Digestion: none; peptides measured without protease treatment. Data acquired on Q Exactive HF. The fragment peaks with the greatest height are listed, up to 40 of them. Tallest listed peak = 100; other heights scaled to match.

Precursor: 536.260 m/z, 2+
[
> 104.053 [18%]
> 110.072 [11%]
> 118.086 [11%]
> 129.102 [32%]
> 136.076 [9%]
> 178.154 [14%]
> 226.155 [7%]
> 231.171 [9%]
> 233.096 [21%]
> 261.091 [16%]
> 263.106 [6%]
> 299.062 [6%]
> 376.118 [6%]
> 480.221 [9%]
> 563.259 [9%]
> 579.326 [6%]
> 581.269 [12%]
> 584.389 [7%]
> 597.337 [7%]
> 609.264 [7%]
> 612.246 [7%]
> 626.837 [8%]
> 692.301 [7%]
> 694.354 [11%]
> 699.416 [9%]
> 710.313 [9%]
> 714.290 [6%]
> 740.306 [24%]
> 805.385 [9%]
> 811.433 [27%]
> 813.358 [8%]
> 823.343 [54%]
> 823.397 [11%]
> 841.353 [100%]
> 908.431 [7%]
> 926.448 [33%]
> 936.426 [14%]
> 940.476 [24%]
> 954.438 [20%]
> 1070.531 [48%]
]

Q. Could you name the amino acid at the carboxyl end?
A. Residue: valine (V).

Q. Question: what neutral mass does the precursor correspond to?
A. 1070.505 Da, obtained as 2 × (m/z − 1.00728).

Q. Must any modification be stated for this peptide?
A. Nope.

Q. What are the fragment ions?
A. y1 (118.09) | y2 (231.17) | y5 (597.34) | y7 (811.43) | y8 (940.48) | b2 (261.09) | b3 (376.12) | b5 (612.25) | b6 (740.31) | b7 (841.35) | b8 (954.44) | y5-H2O (579.33) | b7-H2O (823.34) | b8-H2O (936.43) | a2 (233.10) | a7 (813.36) | a8 (926.45) | internal DVHQ (480.22) | imm(M) (104.05) | imm(H) (110.07)

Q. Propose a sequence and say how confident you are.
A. MEDVHQTLV 99%

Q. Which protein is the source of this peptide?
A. Breast cancer anti-estrogen resistance protein 1 (BCAR1, P56945), residues 548 to 556.

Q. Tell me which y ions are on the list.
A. y1, y2, y5, y7 and y8.

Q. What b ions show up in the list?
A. b2, b3, b5, b6, b7 and b8.